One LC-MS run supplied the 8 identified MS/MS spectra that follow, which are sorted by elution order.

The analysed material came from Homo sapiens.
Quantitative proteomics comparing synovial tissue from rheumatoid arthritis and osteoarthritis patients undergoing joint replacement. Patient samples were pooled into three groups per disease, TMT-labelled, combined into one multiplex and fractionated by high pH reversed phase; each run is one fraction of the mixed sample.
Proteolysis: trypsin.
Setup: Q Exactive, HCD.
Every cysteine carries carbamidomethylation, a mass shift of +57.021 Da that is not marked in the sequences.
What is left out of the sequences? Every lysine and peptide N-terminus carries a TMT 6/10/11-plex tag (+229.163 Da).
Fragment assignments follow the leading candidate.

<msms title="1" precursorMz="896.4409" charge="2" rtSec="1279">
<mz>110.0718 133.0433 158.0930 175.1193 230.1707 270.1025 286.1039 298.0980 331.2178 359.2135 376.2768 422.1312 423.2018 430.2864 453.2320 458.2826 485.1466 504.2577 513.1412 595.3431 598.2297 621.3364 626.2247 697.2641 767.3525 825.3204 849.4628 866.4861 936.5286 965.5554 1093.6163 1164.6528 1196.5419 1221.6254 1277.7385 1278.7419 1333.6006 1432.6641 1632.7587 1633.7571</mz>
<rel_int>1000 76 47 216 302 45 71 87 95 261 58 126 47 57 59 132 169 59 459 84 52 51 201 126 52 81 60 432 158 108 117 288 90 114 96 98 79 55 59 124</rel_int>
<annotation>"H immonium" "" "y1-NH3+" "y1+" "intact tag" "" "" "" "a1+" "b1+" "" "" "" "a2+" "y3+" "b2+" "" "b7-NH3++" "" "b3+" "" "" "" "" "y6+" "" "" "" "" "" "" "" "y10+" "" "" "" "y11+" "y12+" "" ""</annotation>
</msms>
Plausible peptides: {"EVHTQAENAEFMR via the M+1 peak": 0.99}
Modified residues: only the fixed ones
Explained intensity: 44%
Backbone bonds with an ion: 6 of 12
Residues whose order the peaks leave open: T4-E7, N8-E10, F11-M12

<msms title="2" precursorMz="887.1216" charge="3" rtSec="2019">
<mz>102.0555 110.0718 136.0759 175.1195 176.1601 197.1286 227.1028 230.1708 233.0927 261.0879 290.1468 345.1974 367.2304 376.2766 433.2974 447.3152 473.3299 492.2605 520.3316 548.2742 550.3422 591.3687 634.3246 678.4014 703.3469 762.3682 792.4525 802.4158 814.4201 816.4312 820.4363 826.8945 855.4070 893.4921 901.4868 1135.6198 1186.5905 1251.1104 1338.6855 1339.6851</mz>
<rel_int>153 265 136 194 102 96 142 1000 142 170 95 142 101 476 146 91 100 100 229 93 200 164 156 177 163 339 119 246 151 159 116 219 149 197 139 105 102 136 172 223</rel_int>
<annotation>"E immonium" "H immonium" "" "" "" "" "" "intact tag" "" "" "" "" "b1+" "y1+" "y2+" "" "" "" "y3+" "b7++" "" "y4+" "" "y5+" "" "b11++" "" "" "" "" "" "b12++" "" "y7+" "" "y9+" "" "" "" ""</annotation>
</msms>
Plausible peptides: {"HAEQERDELADEITNSASGK via the M+1 peak": 0.99}
Modified residues: only the fixed ones
Explained intensity: 49%
Backbone bonds with an ion: 10 of 19
Residues whose order the peaks leave open: A2-D7, E8-D11, T14-N15

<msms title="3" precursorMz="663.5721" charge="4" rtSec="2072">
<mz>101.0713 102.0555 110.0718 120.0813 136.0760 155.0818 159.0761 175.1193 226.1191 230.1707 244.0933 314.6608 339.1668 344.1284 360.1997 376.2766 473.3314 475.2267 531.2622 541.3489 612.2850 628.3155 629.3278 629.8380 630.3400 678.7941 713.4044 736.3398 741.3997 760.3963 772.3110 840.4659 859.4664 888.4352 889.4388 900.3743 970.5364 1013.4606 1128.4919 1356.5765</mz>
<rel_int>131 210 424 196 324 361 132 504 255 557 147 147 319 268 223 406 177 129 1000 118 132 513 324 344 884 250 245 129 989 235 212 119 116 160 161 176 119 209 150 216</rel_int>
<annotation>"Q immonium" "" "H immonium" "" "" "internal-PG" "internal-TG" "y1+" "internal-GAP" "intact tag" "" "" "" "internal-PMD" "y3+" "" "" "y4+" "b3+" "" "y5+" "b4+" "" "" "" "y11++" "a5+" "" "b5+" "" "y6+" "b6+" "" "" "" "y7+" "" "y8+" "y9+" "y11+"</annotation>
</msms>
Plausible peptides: {"DADPLVTGAPGAPMDLQCHDANR via the M+1 peak": 0.99}
Modified residues: only the fixed ones
Explained intensity: 61%
Backbone bonds with an ion: 13 of 22
Residues whose order the peaks leave open: D1-D3, T7-A12, P13-M14, A21-N22

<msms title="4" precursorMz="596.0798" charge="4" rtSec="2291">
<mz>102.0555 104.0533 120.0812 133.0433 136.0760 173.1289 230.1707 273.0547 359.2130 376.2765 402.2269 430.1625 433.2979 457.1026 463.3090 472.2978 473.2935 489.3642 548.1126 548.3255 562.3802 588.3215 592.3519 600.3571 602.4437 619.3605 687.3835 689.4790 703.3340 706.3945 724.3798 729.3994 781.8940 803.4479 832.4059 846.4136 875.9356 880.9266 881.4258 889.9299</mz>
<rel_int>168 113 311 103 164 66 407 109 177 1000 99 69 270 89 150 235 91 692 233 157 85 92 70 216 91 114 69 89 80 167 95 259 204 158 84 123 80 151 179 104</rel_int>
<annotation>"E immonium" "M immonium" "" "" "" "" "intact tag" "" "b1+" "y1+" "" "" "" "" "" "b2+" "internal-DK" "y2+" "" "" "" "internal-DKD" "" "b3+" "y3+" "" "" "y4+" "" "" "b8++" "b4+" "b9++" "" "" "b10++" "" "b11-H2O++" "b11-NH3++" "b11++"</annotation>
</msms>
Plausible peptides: {"ELQEMDKDDESLIK via the M+1 peak": 0.99}
Modified residues: only the fixed ones
Explained intensity: 62%
Backbone bonds with an ion: 10 of 13
Residues whose order the peaks leave open: M5-D8

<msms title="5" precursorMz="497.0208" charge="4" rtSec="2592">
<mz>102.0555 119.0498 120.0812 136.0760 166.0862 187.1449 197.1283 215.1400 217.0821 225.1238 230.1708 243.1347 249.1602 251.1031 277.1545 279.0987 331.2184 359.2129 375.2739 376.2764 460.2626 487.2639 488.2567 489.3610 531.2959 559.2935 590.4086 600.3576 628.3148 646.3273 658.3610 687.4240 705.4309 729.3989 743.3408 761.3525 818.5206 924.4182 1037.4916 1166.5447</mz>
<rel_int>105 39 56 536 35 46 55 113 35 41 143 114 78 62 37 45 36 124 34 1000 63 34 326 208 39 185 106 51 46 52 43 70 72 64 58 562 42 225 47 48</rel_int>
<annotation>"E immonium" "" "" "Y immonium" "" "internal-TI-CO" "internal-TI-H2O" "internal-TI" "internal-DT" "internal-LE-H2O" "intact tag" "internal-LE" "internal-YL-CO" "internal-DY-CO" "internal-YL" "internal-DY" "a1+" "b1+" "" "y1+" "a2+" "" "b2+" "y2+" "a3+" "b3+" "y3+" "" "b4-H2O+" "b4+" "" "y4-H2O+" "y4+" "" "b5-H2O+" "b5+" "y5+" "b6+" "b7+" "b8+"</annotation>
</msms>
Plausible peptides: {"EEASDYLELDTIK via the M+1 peak": 0.99}
Modified residues: only the fixed ones
Explained intensity: 93%
Backbone bonds with an ion: 12 of 12
Residues whose order the peaks leave open: none

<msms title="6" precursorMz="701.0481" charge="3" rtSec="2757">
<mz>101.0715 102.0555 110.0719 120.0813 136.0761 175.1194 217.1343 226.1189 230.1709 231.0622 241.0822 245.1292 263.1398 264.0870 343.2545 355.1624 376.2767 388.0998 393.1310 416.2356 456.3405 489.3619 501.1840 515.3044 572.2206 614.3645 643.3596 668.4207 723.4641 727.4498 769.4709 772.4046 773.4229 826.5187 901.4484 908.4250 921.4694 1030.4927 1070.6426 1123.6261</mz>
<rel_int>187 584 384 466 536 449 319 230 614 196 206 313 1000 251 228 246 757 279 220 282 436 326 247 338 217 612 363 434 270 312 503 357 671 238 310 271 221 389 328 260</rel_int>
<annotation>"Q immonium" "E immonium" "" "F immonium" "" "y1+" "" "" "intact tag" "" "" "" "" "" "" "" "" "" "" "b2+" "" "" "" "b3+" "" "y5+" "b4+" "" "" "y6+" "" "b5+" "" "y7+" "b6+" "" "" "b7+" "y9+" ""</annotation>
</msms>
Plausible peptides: {"GEVQEEEPFVLPLTQR via the M+1 peak": 0.99}
Modified residues: only the fixed ones
Explained intensity: 39%
Backbone bonds with an ion: 10 of 15
Residues whose order the peaks leave open: G1-E2, P8-F9, P12-Q15

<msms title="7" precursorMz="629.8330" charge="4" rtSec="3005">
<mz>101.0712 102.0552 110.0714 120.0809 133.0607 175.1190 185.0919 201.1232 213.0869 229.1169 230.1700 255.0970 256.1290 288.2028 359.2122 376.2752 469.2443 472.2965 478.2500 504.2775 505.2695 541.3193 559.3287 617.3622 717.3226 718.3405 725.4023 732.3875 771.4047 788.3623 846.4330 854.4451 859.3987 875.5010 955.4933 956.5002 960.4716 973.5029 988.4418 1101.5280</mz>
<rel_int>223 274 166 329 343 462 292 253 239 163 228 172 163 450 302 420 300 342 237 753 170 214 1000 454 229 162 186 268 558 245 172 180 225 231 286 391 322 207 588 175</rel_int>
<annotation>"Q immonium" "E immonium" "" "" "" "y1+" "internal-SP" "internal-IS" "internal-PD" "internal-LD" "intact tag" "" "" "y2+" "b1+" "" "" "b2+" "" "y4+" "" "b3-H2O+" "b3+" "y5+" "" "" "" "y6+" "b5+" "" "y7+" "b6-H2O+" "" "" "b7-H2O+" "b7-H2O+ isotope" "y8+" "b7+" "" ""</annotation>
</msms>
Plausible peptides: {"EISPDTTLLDLQNNDISELR via the M+1 peak": 0.95}
Modified residues: only the fixed ones
Explained intensity: 65%
Backbone bonds with an ion: 12 of 19
Residues whose order the peaks leave open: P4-D5, L8-Q12, S17-E18

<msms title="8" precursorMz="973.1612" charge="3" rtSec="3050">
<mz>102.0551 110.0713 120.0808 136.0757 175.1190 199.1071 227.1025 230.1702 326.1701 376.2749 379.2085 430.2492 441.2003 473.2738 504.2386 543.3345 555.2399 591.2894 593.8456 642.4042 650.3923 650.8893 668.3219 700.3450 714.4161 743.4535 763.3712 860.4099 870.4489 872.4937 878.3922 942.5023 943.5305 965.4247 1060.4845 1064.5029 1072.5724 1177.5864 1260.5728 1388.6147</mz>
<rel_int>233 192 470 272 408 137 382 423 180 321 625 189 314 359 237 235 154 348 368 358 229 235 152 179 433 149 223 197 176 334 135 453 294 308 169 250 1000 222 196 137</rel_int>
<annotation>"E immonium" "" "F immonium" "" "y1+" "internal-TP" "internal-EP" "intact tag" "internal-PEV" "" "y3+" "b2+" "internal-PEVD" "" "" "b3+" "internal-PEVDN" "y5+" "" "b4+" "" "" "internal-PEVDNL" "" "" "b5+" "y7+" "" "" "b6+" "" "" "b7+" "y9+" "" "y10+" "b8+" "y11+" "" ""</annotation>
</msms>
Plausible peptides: {"AEIVTEAEPEVDNLLVSDATPDGFR via the M+1 peak": 0.98}
Modified residues: only the fixed ones
Explained intensity: 63%
Backbone bonds with an ion: 14 of 24
Residues whose order the peaks leave open: A1-E2, P9-L14, S17-D18, A19-T20, P21-D22, G23-F24